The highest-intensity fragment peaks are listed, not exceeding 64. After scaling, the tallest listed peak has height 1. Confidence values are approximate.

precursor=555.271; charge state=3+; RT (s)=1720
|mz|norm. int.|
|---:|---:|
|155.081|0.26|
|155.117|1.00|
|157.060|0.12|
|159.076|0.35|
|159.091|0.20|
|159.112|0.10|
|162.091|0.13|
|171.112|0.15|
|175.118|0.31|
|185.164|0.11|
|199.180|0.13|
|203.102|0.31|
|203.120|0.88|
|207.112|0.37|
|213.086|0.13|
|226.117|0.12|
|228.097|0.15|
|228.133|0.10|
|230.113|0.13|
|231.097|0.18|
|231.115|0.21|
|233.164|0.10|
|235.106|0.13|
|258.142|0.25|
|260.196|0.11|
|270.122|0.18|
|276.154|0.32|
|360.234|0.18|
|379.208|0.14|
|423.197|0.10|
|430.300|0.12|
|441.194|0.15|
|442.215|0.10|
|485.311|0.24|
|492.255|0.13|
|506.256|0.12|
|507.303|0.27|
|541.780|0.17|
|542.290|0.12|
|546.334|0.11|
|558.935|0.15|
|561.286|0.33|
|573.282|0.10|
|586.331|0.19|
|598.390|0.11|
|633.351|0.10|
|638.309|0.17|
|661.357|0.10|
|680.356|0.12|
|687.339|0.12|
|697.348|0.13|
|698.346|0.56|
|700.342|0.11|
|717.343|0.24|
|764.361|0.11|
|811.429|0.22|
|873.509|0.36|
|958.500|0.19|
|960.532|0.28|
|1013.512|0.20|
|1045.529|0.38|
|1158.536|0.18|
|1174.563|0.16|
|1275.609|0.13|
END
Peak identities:
y2: 276.15
y5: 561.29
y6: 698.35
y7: 811.43
y8: 958.50
y9: 1045.53
y10: 1174.56
y11: 1275.61
y11++: 638.31
y13++: 717.34
b2: 231.12
y2-H2O: 258.14
a2: 203.12
internal HGLD: 423.20
Peptide call: VMSATESFIHGLDEK (prob. 99%)
Formula: C72H114N18O25S
Monoisotopic mass: 1662.7923 Da
Intensity explained: 31%
Cleavages seen: 9 of 14
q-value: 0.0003
Observed mass: 1662.791 Da

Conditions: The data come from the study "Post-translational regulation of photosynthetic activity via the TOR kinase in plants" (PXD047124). Species of origin: Nicotiana benthamiana. Conditions of this sample: material: leaf; treatment: vehicle (DMSO). Protease used: trypsin. Precursors were fragmented using HCD; instrument: Q Exactive.